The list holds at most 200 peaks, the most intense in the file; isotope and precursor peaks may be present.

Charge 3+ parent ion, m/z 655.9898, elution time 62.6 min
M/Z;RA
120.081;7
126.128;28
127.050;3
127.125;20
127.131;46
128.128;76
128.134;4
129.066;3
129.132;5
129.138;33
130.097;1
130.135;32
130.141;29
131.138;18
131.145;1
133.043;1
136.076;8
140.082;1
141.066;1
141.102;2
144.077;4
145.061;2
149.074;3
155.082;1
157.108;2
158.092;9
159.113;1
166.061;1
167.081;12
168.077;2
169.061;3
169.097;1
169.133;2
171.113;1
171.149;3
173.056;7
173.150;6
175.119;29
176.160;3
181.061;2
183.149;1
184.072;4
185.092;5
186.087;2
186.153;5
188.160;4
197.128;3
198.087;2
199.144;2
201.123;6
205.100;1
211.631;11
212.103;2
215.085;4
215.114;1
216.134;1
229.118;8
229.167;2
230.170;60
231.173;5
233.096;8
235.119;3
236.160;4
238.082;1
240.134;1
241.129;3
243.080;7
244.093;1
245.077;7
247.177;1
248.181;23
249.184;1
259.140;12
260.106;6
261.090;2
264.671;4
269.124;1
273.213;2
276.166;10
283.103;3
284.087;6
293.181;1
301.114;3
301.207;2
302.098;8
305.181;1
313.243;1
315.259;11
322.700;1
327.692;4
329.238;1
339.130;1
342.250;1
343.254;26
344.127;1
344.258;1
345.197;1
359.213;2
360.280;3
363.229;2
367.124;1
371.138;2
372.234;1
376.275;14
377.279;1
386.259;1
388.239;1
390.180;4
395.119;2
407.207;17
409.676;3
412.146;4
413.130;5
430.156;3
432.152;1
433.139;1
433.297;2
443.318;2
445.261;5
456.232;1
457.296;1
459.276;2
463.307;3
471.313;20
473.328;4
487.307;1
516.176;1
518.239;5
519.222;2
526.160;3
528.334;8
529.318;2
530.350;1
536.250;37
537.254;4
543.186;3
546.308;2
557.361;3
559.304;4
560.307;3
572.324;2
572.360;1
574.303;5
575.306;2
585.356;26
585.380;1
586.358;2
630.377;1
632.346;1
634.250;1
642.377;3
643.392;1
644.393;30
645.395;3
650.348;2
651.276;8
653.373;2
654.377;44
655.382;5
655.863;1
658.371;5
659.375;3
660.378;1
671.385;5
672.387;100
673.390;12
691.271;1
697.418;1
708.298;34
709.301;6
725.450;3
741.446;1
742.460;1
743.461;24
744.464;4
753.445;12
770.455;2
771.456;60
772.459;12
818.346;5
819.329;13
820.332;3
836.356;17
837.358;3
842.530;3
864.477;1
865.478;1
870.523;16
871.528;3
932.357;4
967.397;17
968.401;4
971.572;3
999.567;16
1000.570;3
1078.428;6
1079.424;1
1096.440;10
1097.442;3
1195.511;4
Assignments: 175.12 y1 +R, 276.17 y2 +T, 407.21 y3 +M, 536.25 y4 +E, 651.28 y5 +D, 708.30 y6 +G, 836.36 y7 +Q, 967.40 y8 +M, 1096.44 y9 +E, 1195.51 y10 +V, 343.25 b1 +[TMT6plex]-I, 471.31 b2 +Q, 528.33 b3 +G, 585.36 b4 +G, 672.39 b5 +S, 771.46 b6 +V, 870.52 b7 +V, 999.57 b8 +E, 157.11 y1-H2O, 158.09 y1-NH3, 259.14 y2-NH3, 390.18 y3-NH3, 518.24 y4-H2O, 519.22 y4-NH3, 634.25 y5-NH3, 691.27 y6-NH3, 818.35 y7-H2O, 819.33 y7-NH3, 409.68 y7-H2O(2+), 1078.43 y9-H2O, 654.38 b5-H2O, 753.45 b6-H2O, 315.26 a1, 443.32 a2, 557.36 a4, 644.39 a5, 743.46 a6, 842.53 a7, 971.57 a8, 127.05 int. GS-H2O, 145.06 int. GS, 171.15 int. VV-CO, 173.06 int. GD, 186.09 int. QG, 199.14 int. VV, 201.12 int. VE-CO, 205.10 int. MT-CO, 215.09 int. MT-H2O, 229.12 int. VE, 233.10 int. MT, 243.08 int. EM-H2O, 245.08 int. DE, 260.11 int. MQ, 261.09 int. EM, 284.09 int. GDE-H2O, 301.11 int. QGD, 302.10 int. GDE, 430.16 int. QGDE, 432.15 int. MQGD, 433.14 int. GDEM, 230.17 tag ion, 126.13 reporter, 127.13 reporter, 127.13 reporter, 128.13 reporter, 128.13 reporter, 129.13 reporter, 129.14 reporter, 130.14 reporter, 130.14 reporter, 131.14 reporter, 131.15 reporter, 231.17 tag ion+i, 344.26 b1+i, 537.25 y4+i, 586.36 b4+i, 645.40 a5+i, 655.38 b5-H2O+i, 673.39 b5+i, 709.30 y6+i, 744.46 a6+i, 772.46 b6+i, 820.33 y7-NH3+i, 837.36 y7+i, 871.53 b7+i, 968.40 y8+i, 1000.57 b8+i, 1079.42 y9-H2O+i, 1097.44 y9+i
Candidates:
  [TMT6plex]-IQGGSVVEMQGDEMTR (99%)
PTMs: a TMT 6/10/11-plex tag on the N-terminus; Molecular formula: C77[13C]4H137N22[15N]O29S2; Monoisotopic mass: 1964.9499 Da; Precursor error: -1.2 ppm; Explained intensity: 80%; Backbone bonds with an ion: 15 of 15; Organism: Mus musculus; Observed mass: 1964.948 Da

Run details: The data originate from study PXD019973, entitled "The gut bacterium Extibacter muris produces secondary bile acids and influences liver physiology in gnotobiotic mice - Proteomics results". Sample species: Mus musculus. Conditions of this sample: material: liver. Enzymatic digestion was performed using trypsin. Instrument of acquisition: Q Exactive HF.